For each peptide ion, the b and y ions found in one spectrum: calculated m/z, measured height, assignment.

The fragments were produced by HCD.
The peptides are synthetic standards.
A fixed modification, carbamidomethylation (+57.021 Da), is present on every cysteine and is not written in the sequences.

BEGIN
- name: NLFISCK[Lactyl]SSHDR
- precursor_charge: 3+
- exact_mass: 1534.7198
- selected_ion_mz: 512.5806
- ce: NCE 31
peak,Peak m/z,Abundance (%),Annotation
1,175.12,100,y1
2,228.13,53,b2
3,290.15,16,y2
4,375.20,60,b3
5,401.20,26,y6++
6,427.20,12,y3
7,514.24,35,y4
8,601.27,97,y5
9,735.35,1,b6
10,801.38,32,y6
END

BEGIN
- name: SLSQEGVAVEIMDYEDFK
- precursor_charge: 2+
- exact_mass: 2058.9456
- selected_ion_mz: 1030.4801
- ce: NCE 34
peak,Peak m/z,Abundance (%),Annotation
1,147.11,79,y1
2,201.12,91,b2
3,294.18,38,y2
4,409.21,33,y3
5,538.25,37,y4
6,701.31,53,y5
7,816.34,39,y6
8,947.38,33,y7
9,1060.47,63,y8
10,1189.51,49,y9
11,1288.58,43,y10
12,1359.61,100,y11
13,1359.65,100,b13
14,1515.70,51,y13
END

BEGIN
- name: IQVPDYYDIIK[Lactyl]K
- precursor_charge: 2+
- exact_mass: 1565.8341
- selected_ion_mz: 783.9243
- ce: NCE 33
peak,Peak m/z,Abundance (%),Annotation
1,147.11,6,y1
2,242.15,100,b2
3,341.22,13,b3
4,347.23,13,y2
5,460.31,10,y3
6,573.40,7,y4
7,613.82,9,y9++
8,663.35,2,y10++
9,688.42,7,y5
10,851.49,5,y6
11,1014.55,9,y7
12,1129.58,6,y8
13,1226.63,46,y9
14,1325.70,10,y10
END

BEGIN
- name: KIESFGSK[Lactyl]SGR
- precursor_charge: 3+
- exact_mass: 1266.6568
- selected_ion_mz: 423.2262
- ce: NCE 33
peak,Peak m/z,Abundance (%),Annotation
1,160.09,1,y3++
2,175.12,23,y1
3,232.14,17,y2
4,242.19,2,b2
5,260.15,6,y4++
6,303.66,3,y5++
7,319.17,100,y3
8,332.17,1,y6++
9,371.23,6,b3
10,458.26,18,b4
11,519.29,36,y4
12,605.33,4,b5
13,606.32,25,y5
14,662.35,5,b6
15,663.34,27,y6
16,749.38,5,b7
END

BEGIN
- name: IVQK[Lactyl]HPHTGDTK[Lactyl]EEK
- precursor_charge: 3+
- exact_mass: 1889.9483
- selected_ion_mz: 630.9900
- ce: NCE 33
peak,Peak m/z,Abundance (%),Annotation
1,147.11,12,y1
2,213.16,43,b2
3,276.16,19,y2
4,341.22,11,b3
5,405.20,8,y3
6,456.76,4,b7++
7,558.76,9,y9++
8,593.30,14,b10++
9,605.31,5,y4
10,607.29,42,y10++
11,675.82,19,y11++
12,706.36,25,y5
13,775.88,45,y12++
14,839.91,55,y13++
15,878.41,24,y7
16,889.44,79,y14++
17,979.46,37,y8
18,1116.52,16,y9
19,1213.57,100,y10
20,1350.63,11,y11
END

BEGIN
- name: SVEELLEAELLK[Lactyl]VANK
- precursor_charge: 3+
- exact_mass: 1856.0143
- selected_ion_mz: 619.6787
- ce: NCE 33
peak,Peak m/z,Abundance (%),Annotation
1,147.11,26,y1
2,187.11,55,b2
3,261.16,58,y2
4,316.15,22,b3
5,332.19,51,y3
6,372.73,16,y6++
7,431.26,64,y4
8,445.19,16,b4
9,558.28,24,b5
10,631.38,100,y5
11,744.46,65,y6
12,800.40,20,b7
13,857.55,35,y7
14,871.44,25,b8
15,986.59,15,y8
16,1000.48,15,b9
17,1186.67,15,y10
END